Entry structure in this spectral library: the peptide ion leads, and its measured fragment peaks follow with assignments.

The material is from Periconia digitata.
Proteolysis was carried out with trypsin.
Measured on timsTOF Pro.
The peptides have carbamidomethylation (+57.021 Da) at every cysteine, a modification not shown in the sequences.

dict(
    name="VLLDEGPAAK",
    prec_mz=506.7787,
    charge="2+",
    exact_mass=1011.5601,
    productMz=[800.410,687.324,913.495,572.300,655.290,614.360,783.402,1563.768,770.380,993.520,613.365,713.389,554.301,719.391,901.489,964.340,654.297,443.255,670.281,776.319,768.394,434.165,618.252,840.503,813.428,730.255,440.307,486.240,846.432,453.148,829.262,217.077,405.255,484.489,628.205,881.408,778.314,797.484,793.350,652.295],
    rel_int=[1.00,0.36,0.26,0.12,0.06,0.05,0.05,0.04,0.04,0.04,0.03,0.03,0.03,0.02,0.02,0.02,0.02,0.02,0.02,0.02,0.02,0.02,0.02,0.02,0.02,0.02,0.02,0.02,0.02,0.02,0.02,0.01,0.01,0.01,0.01,0.01,0.01,0.01,0.01,0.01],
    ion=["y8","y7","y9","y6","","","","","","","","","","","","","","y5","","","","","","","","","","","","","","","","","","","","","",""]
)
Chance of being right: 99%